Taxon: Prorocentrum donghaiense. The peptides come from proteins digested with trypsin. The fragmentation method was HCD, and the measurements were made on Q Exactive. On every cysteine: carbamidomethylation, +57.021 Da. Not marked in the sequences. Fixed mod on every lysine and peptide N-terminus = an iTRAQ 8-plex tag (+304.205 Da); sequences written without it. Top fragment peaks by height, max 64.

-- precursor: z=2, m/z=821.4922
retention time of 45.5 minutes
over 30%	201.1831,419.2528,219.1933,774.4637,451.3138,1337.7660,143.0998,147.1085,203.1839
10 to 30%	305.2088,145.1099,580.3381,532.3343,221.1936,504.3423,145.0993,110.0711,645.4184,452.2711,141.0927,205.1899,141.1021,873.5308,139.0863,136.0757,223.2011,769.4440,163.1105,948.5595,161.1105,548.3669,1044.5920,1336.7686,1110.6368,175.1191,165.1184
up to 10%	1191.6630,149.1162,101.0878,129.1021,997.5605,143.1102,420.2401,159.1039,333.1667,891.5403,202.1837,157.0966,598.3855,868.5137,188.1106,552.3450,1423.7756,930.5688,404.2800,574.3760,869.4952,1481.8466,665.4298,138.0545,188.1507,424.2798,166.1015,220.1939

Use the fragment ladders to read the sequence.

The 2+ precursor ion, m/z 821.4922, has neutral mass 1640.970 Da.

Here is the y series, read from the C-terminus and starting from water plus a proton (19.018):
y1 451.3138: +432.2960 = K(+304.21)
y2 598.3855: +147.0717 = F
y4 769.4440: +171.0585 = a gap (could be G + N, in either order)
y5 868.5137: +99.0697 = V
y6 997.5605: +129.0468 = E
y7 1110.6368: +113.0763 = L/I
Step from the last y ion to MH+: 531.34 = a gap (could be A + R, or L/I + N, or Q + V, after taking off the terminal +304.21, in either order)

Reading the b ions from the N-terminus, with a proton (1.007) as the start:
b1 419.2528: +418.2455 = N with the terminal +304.21
b2 532.3343: +113.0815 = L/I
b3 645.4184: +113.0841 = L/I
b4 774.4637: +129.0453 = E
b5 873.5308: +99.0671 = V
b7 1044.5920: +171.0612 = a gap (could be G + N, in either order)
b8 1191.6630: +147.0710 = F
Last b ion to MH+ minus water: 432.30 = K(+304.21)

The steps fix NLLEV(171.0612 Da)FK, where a mass stands for residues that they leave open. Mass does not tell L from I, so L stands for either.

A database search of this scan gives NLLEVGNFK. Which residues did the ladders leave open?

171.0612 Da is GN, whose residues add up to 171.064.
The whole peptide comes to 1640.971 Da, against 1640.970 measured.

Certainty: 99%
Peak assignments: 305.2088 (intact tag), 419.2528 (b1), 451.3138 (y1), 504.3423 (a2), 532.3343 (b2), 598.3855 (y2), 645.4184 (b3), 769.4440 (y4), 774.4637 (b4), 868.5137 (y5), 873.5308 (b5), 997.5605 (y6), 1044.5920 (b7), 1110.6368 (y7), 1191.6630 (b8)